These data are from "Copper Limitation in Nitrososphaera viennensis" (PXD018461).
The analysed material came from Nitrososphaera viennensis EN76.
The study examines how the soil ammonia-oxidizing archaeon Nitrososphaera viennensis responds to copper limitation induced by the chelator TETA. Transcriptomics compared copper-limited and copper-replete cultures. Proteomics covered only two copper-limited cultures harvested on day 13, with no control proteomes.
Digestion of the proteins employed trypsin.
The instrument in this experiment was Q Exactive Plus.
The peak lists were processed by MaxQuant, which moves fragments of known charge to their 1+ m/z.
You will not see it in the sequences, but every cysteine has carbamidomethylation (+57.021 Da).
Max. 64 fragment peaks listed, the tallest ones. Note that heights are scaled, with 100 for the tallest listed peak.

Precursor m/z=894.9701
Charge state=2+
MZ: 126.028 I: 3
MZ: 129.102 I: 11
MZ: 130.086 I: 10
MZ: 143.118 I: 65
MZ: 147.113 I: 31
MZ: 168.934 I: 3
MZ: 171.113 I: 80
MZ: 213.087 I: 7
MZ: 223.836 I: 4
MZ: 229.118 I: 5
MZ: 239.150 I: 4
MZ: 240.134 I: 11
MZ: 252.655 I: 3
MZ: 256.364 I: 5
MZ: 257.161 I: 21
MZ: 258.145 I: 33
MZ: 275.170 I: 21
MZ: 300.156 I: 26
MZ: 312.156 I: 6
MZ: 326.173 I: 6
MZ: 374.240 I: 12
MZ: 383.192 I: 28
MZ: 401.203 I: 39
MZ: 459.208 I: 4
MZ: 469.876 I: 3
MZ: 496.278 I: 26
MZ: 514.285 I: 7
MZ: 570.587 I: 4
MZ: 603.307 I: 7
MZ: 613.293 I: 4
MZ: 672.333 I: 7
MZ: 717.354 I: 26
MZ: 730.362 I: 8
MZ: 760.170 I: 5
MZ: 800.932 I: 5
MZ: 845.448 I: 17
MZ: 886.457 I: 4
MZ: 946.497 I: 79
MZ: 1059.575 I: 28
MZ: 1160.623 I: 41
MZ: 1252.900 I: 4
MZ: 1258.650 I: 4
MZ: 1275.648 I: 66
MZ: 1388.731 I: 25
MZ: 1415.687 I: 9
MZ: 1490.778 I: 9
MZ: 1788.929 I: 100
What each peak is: 147.11 -> y1 +K | 275.17 -> y2 +Q | 374.24 -> y3 +V | 603.31 -> y5 +ND | 717.35 -> y6 +N | 845.45 -> y7 +K | 946.50 -> y8 +T | 1059.58 -> y9 +I | 1160.62 -> y10 +T | 1275.65 -> y11 +D | 1388.73 -> y12 +L | 171.11 -> b2 +AV | 300.16 -> b3 +E | 401.20 -> b4 +T | 514.29 -> b5 +L | 730.36 -> b7 +DT | 1415.69 -> b13 | 129.10 -> y1-H2O | 130.09 -> y1-NH3 | 257.16 -> y2-H2O | 258.15 -> y2-NH3 | 383.19 -> b4-H2O | 496.28 -> b5-H2O | 143.12 -> a2 | 886.46 -> parent-NH3++ | 1788.93 -> parent | 229.12 -> internal VE | 459.21 -> internal ETLD
Sequence: AVETLDTITKNNDVQK (prob. 0.99)
Mods: none | Monoisotopic mass: 1787.9265 Da | Mass error: -0.5 ppm | Share of listed intensity explained: 90% | Cleavages seen: 13 of 15 | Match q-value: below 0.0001 | From protein: UPF0147 protein NVIE_006610 (NVIE_006610, A0A060HMR4) | Residues: 23-38 | Measured neutral mass: 1787.926 Da | Residues the ladder does not order: A1-V2, N12-D13